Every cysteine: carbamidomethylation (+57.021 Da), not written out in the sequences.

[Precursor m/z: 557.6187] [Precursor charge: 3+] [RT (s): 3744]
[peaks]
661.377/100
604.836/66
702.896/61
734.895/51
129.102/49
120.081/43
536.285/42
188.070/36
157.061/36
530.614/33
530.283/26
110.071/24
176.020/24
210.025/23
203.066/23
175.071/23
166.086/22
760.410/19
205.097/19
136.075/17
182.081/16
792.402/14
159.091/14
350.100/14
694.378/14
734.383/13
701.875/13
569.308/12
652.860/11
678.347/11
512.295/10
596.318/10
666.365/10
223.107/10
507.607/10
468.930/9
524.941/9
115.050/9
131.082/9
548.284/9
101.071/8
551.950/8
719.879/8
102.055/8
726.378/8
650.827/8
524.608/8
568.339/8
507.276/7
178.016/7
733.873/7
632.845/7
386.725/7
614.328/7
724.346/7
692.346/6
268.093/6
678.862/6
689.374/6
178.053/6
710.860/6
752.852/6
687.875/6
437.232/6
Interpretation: SDM(ox)LANPRRPIAQW [near certain]
Modified residues: oxidation on M3; Chemical formula: C72H115N23O21S; Explained intensity: 45%; Bond coverage: 7 of 13; Observed mass: 1669.834 Da; Order taken from the database: A5-N6, P7-R9, P10-Q13
Peak identities: 205.10 y1, 614.33 y5, 512.30 y8(2+), 604.84 y10(2+), 661.38 y11(2+), 734.90 y12(2+), 792.40 y13(2+), 203.07 b2, 350.10 b3, 733.87 b13(2+), 596.32 y10-NH3(2+), 652.86 y11-NH3(2+), 702.90 y12-CH4SO(2+), 726.38 y12-NH3(2+), 760.41 y13-CH4SO(2+), 175.07 a2, 536.29 precursor-CH4SO(3+), 101.07 Imm-Q, 159.09 Imm-W

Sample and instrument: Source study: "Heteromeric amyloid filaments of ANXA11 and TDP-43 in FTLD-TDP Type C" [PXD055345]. The biological source of the sample is Homo sapiens. Recorded for this sample: material: prefrontal cortex, sarkosyl-insoluble filament extract; clinical group: FTLD-TDP type C; extract: sarkosyl-insoluble, chymotrypsin digest; fraction: 4. Protease: chymotrypsin. Instrument = Q Exactive Plus; fragmentation = HCD.